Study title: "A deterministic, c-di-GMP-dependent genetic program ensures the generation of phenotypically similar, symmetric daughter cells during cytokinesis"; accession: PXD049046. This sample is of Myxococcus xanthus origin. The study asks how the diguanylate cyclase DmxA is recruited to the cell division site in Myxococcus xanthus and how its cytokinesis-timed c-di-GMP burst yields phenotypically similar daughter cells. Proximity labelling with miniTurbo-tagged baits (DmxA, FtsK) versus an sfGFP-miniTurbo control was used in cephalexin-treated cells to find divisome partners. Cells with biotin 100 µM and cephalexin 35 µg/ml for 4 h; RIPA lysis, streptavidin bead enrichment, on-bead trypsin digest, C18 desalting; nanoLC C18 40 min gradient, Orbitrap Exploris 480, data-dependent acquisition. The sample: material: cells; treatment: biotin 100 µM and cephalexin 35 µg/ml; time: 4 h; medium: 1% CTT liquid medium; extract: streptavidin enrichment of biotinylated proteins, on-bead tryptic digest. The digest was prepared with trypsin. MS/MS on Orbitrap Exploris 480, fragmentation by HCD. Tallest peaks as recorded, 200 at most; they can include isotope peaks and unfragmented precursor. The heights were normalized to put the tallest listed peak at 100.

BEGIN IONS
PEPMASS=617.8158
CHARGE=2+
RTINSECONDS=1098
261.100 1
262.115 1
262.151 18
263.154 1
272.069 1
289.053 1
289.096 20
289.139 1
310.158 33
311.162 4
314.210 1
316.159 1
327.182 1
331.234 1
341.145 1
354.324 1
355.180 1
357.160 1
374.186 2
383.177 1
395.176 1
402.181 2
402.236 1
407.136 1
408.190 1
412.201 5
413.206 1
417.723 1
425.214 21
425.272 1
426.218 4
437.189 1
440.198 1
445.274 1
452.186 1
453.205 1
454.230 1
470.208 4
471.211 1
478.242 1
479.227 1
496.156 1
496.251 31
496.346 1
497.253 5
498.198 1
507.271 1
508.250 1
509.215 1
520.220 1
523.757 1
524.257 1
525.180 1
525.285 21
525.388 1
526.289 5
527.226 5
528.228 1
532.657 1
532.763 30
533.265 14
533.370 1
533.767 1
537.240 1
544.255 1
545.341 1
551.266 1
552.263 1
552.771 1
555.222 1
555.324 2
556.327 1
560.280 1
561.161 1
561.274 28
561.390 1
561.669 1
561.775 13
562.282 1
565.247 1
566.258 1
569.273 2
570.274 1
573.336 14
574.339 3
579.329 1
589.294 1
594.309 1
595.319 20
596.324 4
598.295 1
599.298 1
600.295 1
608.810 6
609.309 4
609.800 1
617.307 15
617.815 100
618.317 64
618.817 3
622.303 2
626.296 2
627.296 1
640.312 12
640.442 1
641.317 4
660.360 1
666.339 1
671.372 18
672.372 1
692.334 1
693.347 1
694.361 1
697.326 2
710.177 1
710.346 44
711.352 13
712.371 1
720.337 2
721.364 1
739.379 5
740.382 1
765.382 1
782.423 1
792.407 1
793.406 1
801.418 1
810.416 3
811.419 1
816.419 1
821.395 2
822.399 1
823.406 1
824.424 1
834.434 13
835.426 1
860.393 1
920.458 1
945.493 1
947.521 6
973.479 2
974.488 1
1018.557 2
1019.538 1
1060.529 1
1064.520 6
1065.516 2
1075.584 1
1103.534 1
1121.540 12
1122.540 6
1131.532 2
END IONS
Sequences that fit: {"LGK[+226.0776]DVAYSR": "fairly high"}
PTMs: biotinylation on K3
Elemental formula: C54H87N15O16S
Error: -0.4 ppm
Intensity explained: 73%
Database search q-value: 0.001
Neutral mass: 1233.617 Da
Stretches of unproven order: S8-R9
What each peak is:
* 262.151 = y2
* 425.214 = y3
* 496.251 = y4
* 595.319 = y5
* 710.346 = y6
* 1064.520 = y7
* 532.763 = y7^2
* 1121.540 = y8
* 561.274 = y8^2
* 525.285 = b3
* 640.312 = b4
* 739.379 = b5
* 810.416 = b6
* 973.479 = b7
* 408.190 = y3-NH3
* 478.242 = y4-H2O
* 479.227 = y4-NH3
* 692.334 = y6-H2O
* 523.757 = y7-H2O^2
* 1103.534 = y8-H2O
* 552.263 = y8-H2O^2
* 507.271 = b3-H2O
* 622.303 = b4-H2O
* 721.364 = b5-H2O
* 792.407 = b6-H2O
* 782.423 = a6
* 608.810 = prec-H2O^2
* 617.815 = prec^2
* 412.201 = internal GK[+226.0776]
* 470.208 = internal K[+226.0776]D
* 527.226 = internal GK[+226.0776]D
* 569.273 = internal K[+226.0776]DV
* 626.296 = internal GK[+226.0776]DV
* 263.154 = y2 isotope
* 413.206 = internal GK[+226.0776] isotope
* 426.218 = y3 isotope
* 471.211 = internal K[+226.0776]D isotope
* 497.253 = y4 isotope
* 524.257 = y7-H2O^2 isotope
* 526.289 = b3 isotope
* 528.228 = internal GK[+226.0776]D isotope
* 533.265 = y7^2 isotope
* 533.767 = y7^2 2nd isotope
* 561.775 = y8^2 isotope
* 562.282 = y8^2 2nd isotope
* 570.274 = internal K[+226.0776]DV isotope
* 596.324 = y5 isotope
* 609.309 = prec-H2O^2 isotope
* 618.317 = prec^2 isotope
* 618.817 = prec^2 2nd isotope
* 627.296 = internal GK[+226.0776]DV isotope
* 641.317 = b4 isotope
* 711.352 = y6 isotope
* 740.382 = b5 isotope
* 793.406 = b6-H2O isotope
* 811.419 = b6 isotope
* 974.488 = b7 isotope
* 1065.516 = y7 isotope
* 1122.540 = y8 isotope